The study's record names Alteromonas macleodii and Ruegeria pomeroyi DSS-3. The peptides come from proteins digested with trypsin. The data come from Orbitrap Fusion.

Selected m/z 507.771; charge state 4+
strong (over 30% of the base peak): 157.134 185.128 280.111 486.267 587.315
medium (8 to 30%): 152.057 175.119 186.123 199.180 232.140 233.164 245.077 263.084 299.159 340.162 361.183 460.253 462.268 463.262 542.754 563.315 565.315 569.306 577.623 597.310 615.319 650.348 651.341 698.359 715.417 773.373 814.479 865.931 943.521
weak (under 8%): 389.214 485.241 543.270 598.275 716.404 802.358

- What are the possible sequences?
  ALIGKDEGDSVEVKTPGGQK
ID confidence: 0.99

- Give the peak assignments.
  157.134 is a2; 185.128 is b2; 186.123 is int. GK; 233.164 is b5-H2O++; 245.077 is int. DE; 340.162 is int. PGGQ; 389.214 is y4; 463.262 is y9-H2O++; 486.267 is y5; 565.315 is y11++; 569.306 is y6-H2O; 577.623 is y17+++; 587.315 is y6; 615.319 is y18+++; 651.341 is y13++; 773.373 is y15++; 814.479 is y8; 865.931 is y17++; 943.521 is y9

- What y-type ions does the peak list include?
  y4, y5, y6, y8, y9, y11, y13, y15, y17 and y18.

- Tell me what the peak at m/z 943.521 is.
  The identity of the m/z 943.521 peak is y9: the last 9 residues (EVKTPGGQK), charge 1+.

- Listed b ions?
  b2.

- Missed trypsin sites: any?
  2 missed: after K5 and K14.